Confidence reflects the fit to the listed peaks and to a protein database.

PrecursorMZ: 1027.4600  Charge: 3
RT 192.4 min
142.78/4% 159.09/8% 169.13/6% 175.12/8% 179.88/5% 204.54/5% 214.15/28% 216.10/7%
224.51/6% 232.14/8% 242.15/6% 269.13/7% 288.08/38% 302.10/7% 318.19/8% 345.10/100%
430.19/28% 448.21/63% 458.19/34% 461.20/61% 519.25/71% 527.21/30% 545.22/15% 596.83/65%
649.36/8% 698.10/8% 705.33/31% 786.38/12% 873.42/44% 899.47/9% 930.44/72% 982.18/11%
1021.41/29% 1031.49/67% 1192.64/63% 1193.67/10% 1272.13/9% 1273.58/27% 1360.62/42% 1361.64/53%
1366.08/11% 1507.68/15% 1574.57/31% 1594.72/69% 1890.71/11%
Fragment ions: 159.09 (W immonium), 175.12 (y1), 216.10 (y4-NH3++), 288.08 (DDG internal), 448.21 (y4), 519.25 (y5), 705.33 (y6), 873.42 (y8), 930.44 (y9), 1031.49 (y10), 1273.58 (y12), 1360.62 (y13), 1507.68 (y14), 1594.72 (y15)
Ranking:
* [Carbamyl]-ALEDEDNKKDDGISFSNQTGPAWAGSER	highly likely
PTMs: carbamylation on the N-terminus
Formula: C128H194N38O51
Mass error: -5.6 ppm
Backbone bonds with an ion: 11 of 27
Source protein: Eukaryotic translation initiation factor 2 subunit 2 (EIF2S2, P20042)
Protein's organism: Homo sapiens
Measured neutral mass: 3079.358 Da
Residues the ladder does not order: A1-I13, N17-Q18, P21-A22, G25-E27

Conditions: The sample was taken from Homo sapiens. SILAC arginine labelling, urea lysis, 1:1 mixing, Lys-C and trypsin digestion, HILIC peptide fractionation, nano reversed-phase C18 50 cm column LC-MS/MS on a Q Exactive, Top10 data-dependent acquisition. Conditions of this sample: strain: U2OS; material: whole cell lysate; method: SILAC (light vs heavy arginine), Q Exactive Top10 DDA. Fragmentation mode: HCD.